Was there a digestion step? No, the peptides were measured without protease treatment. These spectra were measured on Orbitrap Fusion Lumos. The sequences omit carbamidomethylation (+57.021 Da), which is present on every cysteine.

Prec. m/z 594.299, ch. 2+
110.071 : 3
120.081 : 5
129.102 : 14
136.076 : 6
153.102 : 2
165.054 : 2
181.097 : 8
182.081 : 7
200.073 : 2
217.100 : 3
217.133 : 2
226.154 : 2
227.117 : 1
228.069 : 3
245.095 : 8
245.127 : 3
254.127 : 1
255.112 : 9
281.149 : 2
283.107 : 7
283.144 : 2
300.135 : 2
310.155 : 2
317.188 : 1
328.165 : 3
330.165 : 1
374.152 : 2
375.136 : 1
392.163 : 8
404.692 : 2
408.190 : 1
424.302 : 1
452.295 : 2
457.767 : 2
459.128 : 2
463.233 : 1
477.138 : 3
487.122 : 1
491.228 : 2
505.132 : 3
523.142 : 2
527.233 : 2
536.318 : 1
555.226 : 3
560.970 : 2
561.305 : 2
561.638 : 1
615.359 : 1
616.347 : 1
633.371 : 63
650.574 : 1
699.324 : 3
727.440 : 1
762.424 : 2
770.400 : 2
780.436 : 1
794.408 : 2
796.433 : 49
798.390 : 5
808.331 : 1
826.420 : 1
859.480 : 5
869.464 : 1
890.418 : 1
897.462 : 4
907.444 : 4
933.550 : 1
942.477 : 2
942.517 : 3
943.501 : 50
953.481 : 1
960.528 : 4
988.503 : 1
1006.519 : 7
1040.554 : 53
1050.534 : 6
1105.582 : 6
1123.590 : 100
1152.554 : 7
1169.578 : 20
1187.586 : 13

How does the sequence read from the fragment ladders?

The precursor sits at m/z 594.299 with charge 2+, so the neutral mass is 1186.583 Da.

Starting from water plus a proton (19.018), the y series reads from the C-terminus:
y1 182.081: +163.063 = Y
y2 281.149: +99.068 = V
y4 536.318: +255.169 = a gap consistent with R + V
y5 633.371: +97.053 = P
y6 796.433: +163.062 = Y
y7 943.501: +147.068 = F
y8 1040.554: +97.053 = P
How far from the last y ion to MH+? 147.04 = M(+15.99)

Stepping through the b ions from the N-terminus, beginning from a proton (1.007):
b2 245.095: +244.088 = a gap consistent with D + E, or M(+15.99) + P
b3 392.163: +147.068 = F
b4 555.226: +163.063 = Y
b ion 907.444: +352.218 = a gap of unknown composition
b ion 1006.519: +99.075 = V
Gap between the last b ion and the whole peptide (MH+, less water): 163.06 = Y

Result: M(+15.99)PFYP<255.169>VY, incomplete where a mass is shown.

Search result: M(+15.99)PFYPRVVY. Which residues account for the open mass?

The gap of 255.169 is RV, calculated 255.170.
Its calculated mass is 1186.585 Da, and the precursor gives 1186.583.

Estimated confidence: 99%
Fragment matches:
120.081 imm F
136.076 imm Y
181.097 b2-CH4SO
182.081 y1
217.100 a2
217.133 int(PF-CO)
245.095 b2
245.127 int(PF)
281.149 y2
317.188 y5++
328.165 b3-CH4SO
374.152 b3-H2O
392.163 b3
404.692 b6++
408.190 int(PFY)
452.295 int(PRVV)
491.228 b4-CH4SO
527.233 a4
536.318 y4
555.226 b4
616.347 y5-NH3
633.371 y5
796.433 y6
890.418 b7-NH3
907.444 b7
942.517 b8-CH4SO
943.501 y7
988.503 b8-H2O
1006.519 b8
1040.554 y8
1187.586 precursor